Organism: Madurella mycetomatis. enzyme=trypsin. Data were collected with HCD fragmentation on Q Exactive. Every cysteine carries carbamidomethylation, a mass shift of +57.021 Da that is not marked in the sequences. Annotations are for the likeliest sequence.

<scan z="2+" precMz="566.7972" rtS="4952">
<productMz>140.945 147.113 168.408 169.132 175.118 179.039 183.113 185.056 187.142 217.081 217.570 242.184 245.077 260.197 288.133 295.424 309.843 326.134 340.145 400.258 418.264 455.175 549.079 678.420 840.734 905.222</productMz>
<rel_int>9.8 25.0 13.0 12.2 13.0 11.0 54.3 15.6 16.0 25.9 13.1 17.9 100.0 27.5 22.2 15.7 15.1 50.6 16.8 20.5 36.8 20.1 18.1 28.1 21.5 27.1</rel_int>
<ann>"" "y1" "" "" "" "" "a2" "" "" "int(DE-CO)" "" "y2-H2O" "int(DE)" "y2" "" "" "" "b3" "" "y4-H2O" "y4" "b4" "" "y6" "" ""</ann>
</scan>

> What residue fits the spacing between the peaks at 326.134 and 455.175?
The residue matching the gap of 129.041 is glutamate (E), residue mass 129.043.

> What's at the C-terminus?
Residue: lysine (K).

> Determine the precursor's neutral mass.
That works out to 1131.580 Da: (m/z − 1.00728) × 2.

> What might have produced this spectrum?
- (-17.03)-QVDELFGTLK, 0.99

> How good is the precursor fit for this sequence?
The theoretical value, m/z 566.7979, yields a relative error of -1.2 ppm.

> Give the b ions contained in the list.
b3 and b4.

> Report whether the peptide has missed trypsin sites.
Count: 0.

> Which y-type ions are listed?
y1, y2, y4 and y6.